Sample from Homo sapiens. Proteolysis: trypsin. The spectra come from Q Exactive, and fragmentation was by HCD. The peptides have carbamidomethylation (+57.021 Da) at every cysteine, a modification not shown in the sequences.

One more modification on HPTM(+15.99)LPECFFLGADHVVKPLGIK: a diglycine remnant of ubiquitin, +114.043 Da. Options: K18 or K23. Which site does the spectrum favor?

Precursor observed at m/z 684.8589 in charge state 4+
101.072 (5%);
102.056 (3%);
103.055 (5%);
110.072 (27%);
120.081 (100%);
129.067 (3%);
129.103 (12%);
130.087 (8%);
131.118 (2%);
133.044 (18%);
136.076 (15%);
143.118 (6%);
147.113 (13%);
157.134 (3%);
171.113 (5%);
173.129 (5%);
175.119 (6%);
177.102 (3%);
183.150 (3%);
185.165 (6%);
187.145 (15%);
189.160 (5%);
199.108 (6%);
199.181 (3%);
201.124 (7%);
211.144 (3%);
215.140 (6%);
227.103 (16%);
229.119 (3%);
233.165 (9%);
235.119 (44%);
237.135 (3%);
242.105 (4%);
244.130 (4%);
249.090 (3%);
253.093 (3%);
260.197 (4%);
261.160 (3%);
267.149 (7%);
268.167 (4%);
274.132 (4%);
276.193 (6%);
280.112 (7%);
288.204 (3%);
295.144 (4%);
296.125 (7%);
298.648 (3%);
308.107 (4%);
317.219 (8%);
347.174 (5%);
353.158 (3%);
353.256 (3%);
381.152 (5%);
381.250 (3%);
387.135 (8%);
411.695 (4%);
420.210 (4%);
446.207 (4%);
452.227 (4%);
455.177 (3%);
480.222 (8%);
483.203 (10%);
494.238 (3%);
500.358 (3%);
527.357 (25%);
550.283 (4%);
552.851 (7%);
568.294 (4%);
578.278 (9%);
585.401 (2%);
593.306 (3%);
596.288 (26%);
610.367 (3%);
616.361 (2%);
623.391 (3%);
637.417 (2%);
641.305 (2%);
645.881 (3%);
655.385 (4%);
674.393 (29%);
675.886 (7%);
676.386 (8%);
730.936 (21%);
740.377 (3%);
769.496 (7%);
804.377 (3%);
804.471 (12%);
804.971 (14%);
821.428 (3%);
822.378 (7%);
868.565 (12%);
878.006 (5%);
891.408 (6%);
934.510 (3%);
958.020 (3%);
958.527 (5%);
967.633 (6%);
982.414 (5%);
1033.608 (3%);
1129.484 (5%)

The modification must be on K18, not on K23, to fit y1 at 147.113, y3 at 317.219 and y5 at 527.357. K18 bears the modification, and the peptide is HPTM(+15.99)LPECFFLGADHVVK(+114.04)PLGIK.

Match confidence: 99%
Fragment ions: 101.072 [internal GA-CO] | 102.056 [imm. E] | 110.072 [imm. H] | 120.081 [imm. F] | 129.067 [internal GA] | 129.103 [y1-H2O] | 130.087 [y1-NH3] | 133.044 [imm. C(cam)] | 143.118 [internal LG-CO] | 147.113 [y1] | 171.113 [internal LG] | 183.150 [internal LP-CO] | 199.108 [internal PT] | 211.144 [internal LP] | 227.103 [internal PE] | 233.165 [internal FL-CO] | 235.119 [b2] | 237.135 [internal HV] | 242.105 [b4++] | 249.090 [internal TM(+15.99)] | 253.093 [internal DH] | 260.197 [y2] | 261.160 [internal FL] | 267.149 [internal FF-CO] | 268.167 [internal PLG] | 280.112 [internal CF-CO] | 295.144 [internal FF] | 298.648 [b5++] | 308.107 [internal CF] | 317.219 [y3] | 347.174 [b6++] | 381.152 [internal GADH] | 381.250 [internal PLGI] | 387.135 [internal PEC] | 411.695 [b7++] | 455.177 [internal CFF] | 483.203 [b4] | 527.357 [y5] | 552.851 [y9++] | 568.294 [a5] | 578.278 [b5-H2O] | 596.288 [b5] | 610.367 [y10++] | 645.881 [y11++] | 674.393 [y12++] | 730.936 [y13++] | 769.496 [y6] | 804.377 [b7-H2O] | 804.471 [y14++] | 804.971 [y14++ 13C] | 822.378 [b7] | 868.565 [y7] | 878.006 [y15++] | 958.020 [y16++] | 958.527 [y16++ 13C] | 967.633 [y8] | 982.414 [b8] | 1129.484 [b9]